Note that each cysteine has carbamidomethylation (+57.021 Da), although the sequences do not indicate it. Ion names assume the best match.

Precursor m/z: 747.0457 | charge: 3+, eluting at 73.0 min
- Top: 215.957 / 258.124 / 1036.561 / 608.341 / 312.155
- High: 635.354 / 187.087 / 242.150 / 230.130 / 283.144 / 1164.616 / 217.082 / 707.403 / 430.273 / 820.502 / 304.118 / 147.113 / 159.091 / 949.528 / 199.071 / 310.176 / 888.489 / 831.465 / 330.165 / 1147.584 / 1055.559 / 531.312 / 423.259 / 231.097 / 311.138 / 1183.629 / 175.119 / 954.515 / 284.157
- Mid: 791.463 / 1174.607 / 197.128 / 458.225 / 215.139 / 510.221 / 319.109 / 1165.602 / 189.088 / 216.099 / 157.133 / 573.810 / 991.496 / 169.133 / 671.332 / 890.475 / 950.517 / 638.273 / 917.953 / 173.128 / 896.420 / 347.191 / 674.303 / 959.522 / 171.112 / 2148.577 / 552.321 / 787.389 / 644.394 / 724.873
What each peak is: imm(W) = 159.091, y1 = 175.119, a2 = 230.130, b2 = 258.124, y5 = 635.354, y13++ = 724.873, y7 = 831.465, y8 = 888.489, y16++ = 917.953, y9 = 959.522, y17++ = 991.496, y11 = 1174.607
Proposed sequence: AWFSWLHHSQAGPVPLSYR
How sure: secure, 99%
Modifications: none; Elemental formula: C107H147N29O25; Calculated monoisotopic mass: 2238.1123 Da; Error: +1.3 ppm; Explained intensity: 21%; Bonds covered: 9 of 18; Measured neutral mass: 2238.115 Da; Residues whose order the peaks leave open: A1-W2, S4-L6, S9-Q10, P13-V14, P15-Y18

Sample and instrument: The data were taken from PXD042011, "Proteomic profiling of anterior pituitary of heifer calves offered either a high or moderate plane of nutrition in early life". The specimen is from Bos taurus. The sample: material: anterior pituitary; time: 21 weeks of age. The peptides result from digestion with trypsin. The mass spectrometer used was Q Exactive HF, with HCD as the fragmentation method.